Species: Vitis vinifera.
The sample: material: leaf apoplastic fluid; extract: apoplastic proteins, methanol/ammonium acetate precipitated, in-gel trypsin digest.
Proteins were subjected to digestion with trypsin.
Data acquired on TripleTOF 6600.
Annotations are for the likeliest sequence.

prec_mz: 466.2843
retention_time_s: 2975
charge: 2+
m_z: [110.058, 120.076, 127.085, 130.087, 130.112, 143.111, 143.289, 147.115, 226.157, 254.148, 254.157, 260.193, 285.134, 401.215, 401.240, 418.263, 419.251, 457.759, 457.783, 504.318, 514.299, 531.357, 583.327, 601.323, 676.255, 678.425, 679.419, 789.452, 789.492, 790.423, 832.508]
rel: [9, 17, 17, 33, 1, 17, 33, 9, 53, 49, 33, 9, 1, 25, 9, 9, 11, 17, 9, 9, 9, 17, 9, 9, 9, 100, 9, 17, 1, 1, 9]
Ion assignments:
y1 +K 147.12
y2 +I 260.19
y4 +SA 418.26
y5 +L 531.36
y6 +F 678.43
b2 +[Delta:H(2)C(2)]-VQ 254.15
b3 +F 401.22
b4 +L 514.30
b5 +S 601.32
y1-17 130.09
y4-17 401.24
y7-17 789.45
b5-18 583.33
a2 226.16
precursor-17^2 457.78
y6+i 679.42
Sequences that fit:
* [Delta:H(2)C(2)]-VQFLSAIK, 0.90
Monoisotopic mass: 930.5539 Da
Precursor error: +0.2 ppm
Share of listed intensity explained: 67%
Bond coverage: 6 of 7
Residues the ladder does not order: V1-Q2